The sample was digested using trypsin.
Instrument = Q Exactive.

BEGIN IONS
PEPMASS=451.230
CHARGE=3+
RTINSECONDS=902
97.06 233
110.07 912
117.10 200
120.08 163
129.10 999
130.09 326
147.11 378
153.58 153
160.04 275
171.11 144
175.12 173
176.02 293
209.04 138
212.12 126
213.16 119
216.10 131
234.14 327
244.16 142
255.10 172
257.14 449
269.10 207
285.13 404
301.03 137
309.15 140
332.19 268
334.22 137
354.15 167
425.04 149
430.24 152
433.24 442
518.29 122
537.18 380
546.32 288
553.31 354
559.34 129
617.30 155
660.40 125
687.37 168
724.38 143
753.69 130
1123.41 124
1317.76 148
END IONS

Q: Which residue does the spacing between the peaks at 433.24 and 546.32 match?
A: That is a gap of 113.08, so it matches leucine or isoleucine (L/I) (residue mass 113.08).

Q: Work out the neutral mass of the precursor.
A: Neutral mass = 3 × (m/z − 1.00728) = 1350.668 Da.

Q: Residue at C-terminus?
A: Lysine [K].

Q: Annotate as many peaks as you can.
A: 129.10 = y1-H2O, 110.07 = Imm-H, 433.24 = y5, 537.18 = b4, 147.11 = y1, 130.09 = y1-NH3, 546.32 = y6, 332.19 = y4, 269.10 = b4++, 354.15 = b6++, 216.10 = int. TGG

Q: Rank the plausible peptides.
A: M[Oxidation]HDHVAVITGGAK, very high